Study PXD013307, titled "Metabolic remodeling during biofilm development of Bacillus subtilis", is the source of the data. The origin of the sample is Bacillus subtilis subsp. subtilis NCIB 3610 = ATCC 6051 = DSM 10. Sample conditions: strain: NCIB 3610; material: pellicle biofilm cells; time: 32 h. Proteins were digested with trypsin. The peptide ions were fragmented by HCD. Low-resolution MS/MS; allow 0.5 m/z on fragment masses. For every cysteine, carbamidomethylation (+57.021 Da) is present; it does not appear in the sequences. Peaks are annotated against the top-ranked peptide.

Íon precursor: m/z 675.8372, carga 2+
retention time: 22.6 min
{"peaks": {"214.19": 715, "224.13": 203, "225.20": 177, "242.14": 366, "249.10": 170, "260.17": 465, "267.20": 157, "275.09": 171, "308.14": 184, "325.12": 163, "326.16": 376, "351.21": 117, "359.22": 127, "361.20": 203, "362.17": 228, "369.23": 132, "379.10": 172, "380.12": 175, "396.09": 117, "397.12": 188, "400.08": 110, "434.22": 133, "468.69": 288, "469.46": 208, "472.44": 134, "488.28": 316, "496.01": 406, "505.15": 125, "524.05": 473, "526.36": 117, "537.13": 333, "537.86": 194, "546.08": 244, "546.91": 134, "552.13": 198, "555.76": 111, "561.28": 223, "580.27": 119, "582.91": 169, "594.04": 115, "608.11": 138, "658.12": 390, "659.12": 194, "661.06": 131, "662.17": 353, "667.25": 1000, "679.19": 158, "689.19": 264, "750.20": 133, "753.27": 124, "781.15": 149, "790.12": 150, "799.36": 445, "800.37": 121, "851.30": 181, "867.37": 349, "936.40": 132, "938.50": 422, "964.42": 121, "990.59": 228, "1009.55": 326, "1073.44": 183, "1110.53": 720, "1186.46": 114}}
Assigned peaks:
- 260.17: y2
- 361.20: y3
- 561.28: y5
- 662.17: y6
- 799.36: y7
- 936.40: y8
- 468.69: y8++
- 526.36: y9++
- 582.91: y10++
- 552.13: b5
- 689.19: b6
- 242.14: y2-H2O
- 397.12: b4-H2O
- 1073.44: b10-H2O
- 1186.46: b11-H2O
- 667.25: prec-H2O++
- 800.37: y7 M+1
Proposed peptide: GELDHHTAETLK, high, 99%
Mods: none
Formula: C57H91N17O21
Theoretical neutral mass: 1349.6575 Da
Share of listed intensity explained: 32%
Bond coverage: 8 of 11
From protein: Anti-sigma F factor antagonist (spoIIAA, P10727)
Taxon: Bacillus subtilis